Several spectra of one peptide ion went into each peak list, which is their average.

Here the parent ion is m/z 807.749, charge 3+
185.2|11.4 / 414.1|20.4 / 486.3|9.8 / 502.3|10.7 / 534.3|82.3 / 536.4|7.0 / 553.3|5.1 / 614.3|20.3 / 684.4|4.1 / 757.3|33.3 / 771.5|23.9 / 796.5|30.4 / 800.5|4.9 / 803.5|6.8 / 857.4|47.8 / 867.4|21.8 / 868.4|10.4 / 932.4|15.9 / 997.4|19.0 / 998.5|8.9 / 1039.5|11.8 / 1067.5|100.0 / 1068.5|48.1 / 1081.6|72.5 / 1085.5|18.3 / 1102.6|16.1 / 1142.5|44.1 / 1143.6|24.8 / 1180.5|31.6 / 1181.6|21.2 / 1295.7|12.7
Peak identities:
857.4 → y8
1085.5 → y10 +DI
1142.5 → y11 +G
1102.6 → y21^2+
796.5 → b7
867.4 → b8 +A
1067.5 → b10 +EA
534.3 → b10^2+
1180.5 → b11 +I
1039.5 → a10
868.4 → b8 13C
1068.5 → b10 13C
1143.6 → y11 13C
1181.6 → b11 13C
What it could be: {"M(ox)AIVHDIAEAIVGDITPSDNVPK": "probable"}
Modified residues: oxidation on M1
Formula: C105H173N27O36S
Monoisotopic mass: 2420.2257 Da
Share of listed intensity explained: 64%
Order not shown by the fragments: M1-A2, I3-I7, E9-A10, D14-I15, T16-K23

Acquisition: Sample organism: Zea mays. Fragmentation method: HCD. Fragments were measured at unit resolution, so match them within 0.5 m/z.